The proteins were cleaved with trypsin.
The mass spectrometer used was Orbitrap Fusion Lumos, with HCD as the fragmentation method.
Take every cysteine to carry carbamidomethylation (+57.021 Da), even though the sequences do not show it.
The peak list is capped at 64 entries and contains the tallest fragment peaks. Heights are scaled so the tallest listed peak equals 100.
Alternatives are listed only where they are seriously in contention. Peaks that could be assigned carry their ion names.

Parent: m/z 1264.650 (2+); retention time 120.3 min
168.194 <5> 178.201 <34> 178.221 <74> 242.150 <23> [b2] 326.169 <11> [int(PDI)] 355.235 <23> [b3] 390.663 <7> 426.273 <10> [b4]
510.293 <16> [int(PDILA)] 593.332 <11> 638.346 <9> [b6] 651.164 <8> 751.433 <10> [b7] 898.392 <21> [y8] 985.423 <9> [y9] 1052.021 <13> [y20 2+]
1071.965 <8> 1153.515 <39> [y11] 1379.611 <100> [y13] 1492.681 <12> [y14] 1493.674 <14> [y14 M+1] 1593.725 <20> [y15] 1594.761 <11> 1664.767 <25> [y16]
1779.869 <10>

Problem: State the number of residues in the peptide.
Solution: The peptide has 24 residues.

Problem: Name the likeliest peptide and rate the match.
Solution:
1. IQLAPDILATLPEPASPGHQSCGR	99%

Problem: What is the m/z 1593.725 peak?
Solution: The ion at m/z 1593.725 is y15, corresponding to the last 15 residues (TLPEPASPGHQSCGR), charge 1+.

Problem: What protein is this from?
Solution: Hepatocyte growth factor activator serine protease (EGK_00031, G7MFS9), residues 575 to 598; the same sequence is also encoded elsewhere (other genes: 1).

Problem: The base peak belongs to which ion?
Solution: At m/z 1379.611 the ion is y13, which denotes the last 13 residues (PEPASPGHQSCGR), charge 1+.